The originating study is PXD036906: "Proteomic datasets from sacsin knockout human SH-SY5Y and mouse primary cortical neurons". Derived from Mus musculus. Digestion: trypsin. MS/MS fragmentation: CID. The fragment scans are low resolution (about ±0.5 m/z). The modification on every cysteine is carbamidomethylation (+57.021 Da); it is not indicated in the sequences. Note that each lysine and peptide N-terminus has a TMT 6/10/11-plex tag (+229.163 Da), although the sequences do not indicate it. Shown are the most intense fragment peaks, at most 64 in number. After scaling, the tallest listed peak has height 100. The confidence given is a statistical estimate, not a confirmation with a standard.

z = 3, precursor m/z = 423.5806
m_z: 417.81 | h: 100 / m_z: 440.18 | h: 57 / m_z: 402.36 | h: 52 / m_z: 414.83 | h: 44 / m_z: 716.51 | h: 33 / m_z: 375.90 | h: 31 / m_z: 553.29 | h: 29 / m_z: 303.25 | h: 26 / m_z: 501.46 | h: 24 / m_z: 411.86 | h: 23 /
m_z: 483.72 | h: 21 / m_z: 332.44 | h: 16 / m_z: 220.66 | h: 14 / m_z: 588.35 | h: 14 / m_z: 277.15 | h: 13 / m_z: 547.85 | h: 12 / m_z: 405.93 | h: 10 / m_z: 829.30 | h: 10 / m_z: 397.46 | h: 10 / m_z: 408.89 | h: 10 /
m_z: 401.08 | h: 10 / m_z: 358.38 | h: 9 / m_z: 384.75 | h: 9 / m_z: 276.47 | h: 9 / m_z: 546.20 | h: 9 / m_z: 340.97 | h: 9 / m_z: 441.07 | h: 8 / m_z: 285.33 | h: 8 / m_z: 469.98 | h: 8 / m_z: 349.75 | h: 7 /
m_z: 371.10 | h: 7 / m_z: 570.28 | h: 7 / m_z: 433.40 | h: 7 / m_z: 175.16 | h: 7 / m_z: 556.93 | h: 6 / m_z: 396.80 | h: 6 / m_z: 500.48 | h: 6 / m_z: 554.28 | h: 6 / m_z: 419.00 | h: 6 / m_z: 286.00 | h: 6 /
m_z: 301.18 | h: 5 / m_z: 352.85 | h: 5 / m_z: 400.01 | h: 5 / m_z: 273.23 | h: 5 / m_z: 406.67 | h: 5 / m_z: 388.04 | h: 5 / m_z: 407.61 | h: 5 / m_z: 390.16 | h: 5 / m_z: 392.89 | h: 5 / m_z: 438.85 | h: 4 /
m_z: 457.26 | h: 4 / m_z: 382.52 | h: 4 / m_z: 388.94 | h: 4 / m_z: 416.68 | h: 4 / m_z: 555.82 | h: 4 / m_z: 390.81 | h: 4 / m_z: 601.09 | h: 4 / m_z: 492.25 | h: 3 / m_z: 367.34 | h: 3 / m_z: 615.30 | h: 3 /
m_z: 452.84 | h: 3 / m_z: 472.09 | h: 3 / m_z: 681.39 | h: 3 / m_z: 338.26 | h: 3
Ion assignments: 175.16 -> y1 +R, 303.25 -> y2 +Q, 440.18 -> y3 +H, 220.66 -> y3 2+, 553.29 -> y4 +L, 277.15 -> y4 2+, 681.39 -> y5 +Q, 384.75 -> y6 2+ +S, 501.46 -> b3 +LGT, 588.35 -> b4 +S, 716.51 -> b5 +Q, 829.30 -> b6 +L, 483.72 -> b7 2+ +H, 547.85 -> b8 2+ +Q, 375.90 -> y6-H2O 2+, 417.81 -> prec-H2O 3+, 441.07 -> y3 M+1, 554.28 -> y4 M+1
Interpretation: LGTSQLHQR (0.99)
PTMs: only the fixed ones; Elemental formula: C51[13C]4H94N17[15N]O16; Calculated mass: 1267.7200 Da; Matched intensity: 52%; Backbone bonds with an ion: 6 of 8; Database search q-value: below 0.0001; Taxon: Mus musculus; Neutral mass: 1267.720 Da